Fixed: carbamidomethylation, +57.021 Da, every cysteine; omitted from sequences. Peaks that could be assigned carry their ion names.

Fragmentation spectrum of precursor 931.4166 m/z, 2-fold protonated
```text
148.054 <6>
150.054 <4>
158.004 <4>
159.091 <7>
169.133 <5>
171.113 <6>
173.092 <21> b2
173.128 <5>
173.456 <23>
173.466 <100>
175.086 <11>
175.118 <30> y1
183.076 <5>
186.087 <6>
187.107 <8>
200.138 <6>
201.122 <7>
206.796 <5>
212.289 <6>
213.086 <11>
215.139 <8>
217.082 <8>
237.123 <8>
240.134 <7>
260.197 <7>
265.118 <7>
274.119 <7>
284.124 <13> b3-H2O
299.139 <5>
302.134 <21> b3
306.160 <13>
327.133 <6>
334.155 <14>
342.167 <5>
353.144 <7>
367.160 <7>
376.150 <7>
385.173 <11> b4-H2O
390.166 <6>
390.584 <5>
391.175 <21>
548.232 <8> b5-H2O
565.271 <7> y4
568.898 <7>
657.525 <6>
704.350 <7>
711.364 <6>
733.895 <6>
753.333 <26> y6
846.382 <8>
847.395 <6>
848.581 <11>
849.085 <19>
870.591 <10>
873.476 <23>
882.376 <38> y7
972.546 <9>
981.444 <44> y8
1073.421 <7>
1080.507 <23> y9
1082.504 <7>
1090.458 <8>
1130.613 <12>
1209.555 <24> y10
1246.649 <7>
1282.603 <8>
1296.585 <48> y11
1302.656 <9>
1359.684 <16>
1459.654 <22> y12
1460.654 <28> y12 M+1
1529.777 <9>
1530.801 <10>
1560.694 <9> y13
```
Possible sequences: {"TAETYSEVVEGMQFDR": 0.99}
PTMs: none | Chemical formula: C79H120N20O30S | Mass error: -0.7 ppm | Bond coverage: 11 of 15 | Observed mass: 1860.819 Da

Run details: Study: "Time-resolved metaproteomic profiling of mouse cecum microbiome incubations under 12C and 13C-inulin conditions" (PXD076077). Cecal microbial cells incubated anaerobically at 37 °C in 10-fold diluted Gifu medium with 4 g/l inulin or U-13C-inulin; proteins trypsin-digested; label-free DDA LC-MS/MS on Orbitrap Fusion. The digestion used trypsin. The instrument in this experiment was Orbitrap Fusion; ions were fragmented by HCD.